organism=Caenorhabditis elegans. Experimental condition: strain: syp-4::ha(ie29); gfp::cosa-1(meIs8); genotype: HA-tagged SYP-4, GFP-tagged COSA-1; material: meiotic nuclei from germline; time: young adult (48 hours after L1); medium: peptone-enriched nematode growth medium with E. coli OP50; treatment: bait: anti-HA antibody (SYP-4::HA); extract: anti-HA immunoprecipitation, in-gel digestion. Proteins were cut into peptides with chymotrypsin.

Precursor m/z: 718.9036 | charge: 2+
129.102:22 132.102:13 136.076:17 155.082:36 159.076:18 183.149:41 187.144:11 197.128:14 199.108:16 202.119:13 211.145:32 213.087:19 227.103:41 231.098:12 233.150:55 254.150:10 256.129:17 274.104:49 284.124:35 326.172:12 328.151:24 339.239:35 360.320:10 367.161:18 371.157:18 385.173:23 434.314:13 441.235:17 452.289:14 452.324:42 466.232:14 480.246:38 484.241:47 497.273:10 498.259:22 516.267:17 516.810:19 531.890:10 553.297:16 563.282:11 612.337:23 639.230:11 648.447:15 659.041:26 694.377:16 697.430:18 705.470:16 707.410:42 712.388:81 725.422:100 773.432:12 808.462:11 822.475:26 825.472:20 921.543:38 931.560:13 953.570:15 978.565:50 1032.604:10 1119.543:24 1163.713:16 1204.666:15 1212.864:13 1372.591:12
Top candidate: TGDPIKIPVGPETL
Confidence: 99%
Other possibilities: none found
PTMs: none; Precursor mass error: +0.3 ppm; Explained intensity: 77%; Bonds covered: 11 of 13; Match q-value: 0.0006; Source protein: ATP synthase subunit beta, mitochondrial (atp-2, P46561); Taxon: Caenorhabditis elegans; Neutral mass: 1435.793 Da; Specificity: one end was not made by the enzyme
Peaks accounted for: y1 (132.10) | GP internal (155.08) | b2 (159.08) | PI-CO internal (183.15) | PV internal (197.13) | PE-CO internal (199.11) | PI internal (211.15) | DP internal (213.09) | PE internal (227.10) | ET internal (231.10) | y2 (233.15) | PVG internal (254.15) | b3 (274.10) | GPE internal (284.12) | DPI internal (326.17) | PET internal (328.15) | PIK internal (339.24) | b4 (371.16) | GPET internal (385.17) | y4-H2O (441.24) | PIKI internal (452.32) | b5-H2O (466.23) | PVGPE internal (480.25) | b5 (484.24) | y5-H2O (498.26) | y5 (516.27) | b6 (612.34) | PIKIPV internal (648.45) | y7-H2O (694.38) | a7 (697.43) | b7-H2O (707.41) | y7 (712.39) | b7 (725.42) | b8 (822.48) | y8 (825.47) | b9 (921.54) | y9 (953.57) | b10 (978.57) | y11 (1163.71) | b12 (1204.67)